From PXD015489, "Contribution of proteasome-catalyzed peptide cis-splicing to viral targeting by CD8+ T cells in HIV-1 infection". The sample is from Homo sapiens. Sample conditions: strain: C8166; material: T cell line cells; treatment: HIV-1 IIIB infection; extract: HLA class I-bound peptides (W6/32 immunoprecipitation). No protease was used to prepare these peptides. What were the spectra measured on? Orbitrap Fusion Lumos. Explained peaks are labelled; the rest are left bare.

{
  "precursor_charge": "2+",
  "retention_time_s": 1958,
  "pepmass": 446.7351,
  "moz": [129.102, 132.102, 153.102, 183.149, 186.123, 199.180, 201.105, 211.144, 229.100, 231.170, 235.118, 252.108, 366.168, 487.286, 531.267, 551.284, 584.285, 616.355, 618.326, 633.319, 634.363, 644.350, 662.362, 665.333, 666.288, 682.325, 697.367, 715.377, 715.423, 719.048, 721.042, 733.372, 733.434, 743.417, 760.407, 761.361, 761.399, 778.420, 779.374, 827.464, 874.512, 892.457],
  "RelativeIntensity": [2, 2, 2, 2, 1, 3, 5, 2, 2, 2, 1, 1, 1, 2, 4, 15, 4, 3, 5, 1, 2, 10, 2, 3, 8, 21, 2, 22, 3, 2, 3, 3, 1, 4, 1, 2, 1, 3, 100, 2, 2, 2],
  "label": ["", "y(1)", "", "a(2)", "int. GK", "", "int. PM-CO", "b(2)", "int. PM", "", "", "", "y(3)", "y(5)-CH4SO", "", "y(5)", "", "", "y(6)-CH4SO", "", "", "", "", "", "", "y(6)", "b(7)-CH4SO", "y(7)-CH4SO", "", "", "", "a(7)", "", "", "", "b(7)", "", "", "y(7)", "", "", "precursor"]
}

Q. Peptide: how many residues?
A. Peptide length = 8 residues.

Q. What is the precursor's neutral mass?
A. 891.456 Da = 2 × (m/z − 1.00728).

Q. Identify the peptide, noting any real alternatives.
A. IPMGKSM[Oxidation]L
Reliability: confident

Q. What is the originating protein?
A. Insulin-like growth factor 2 (IGF2, P01344), residues 3 to 10.

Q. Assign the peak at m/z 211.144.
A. You are looking at b(2) at m/z 211.144, which corresponds to the first 2 residues (IP), charge 1+.

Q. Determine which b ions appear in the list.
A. b2 and b7.

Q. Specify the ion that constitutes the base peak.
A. At m/z 779.374 the ion is y(7), which denotes the last 7 residues (PMGKSML), charge 1+.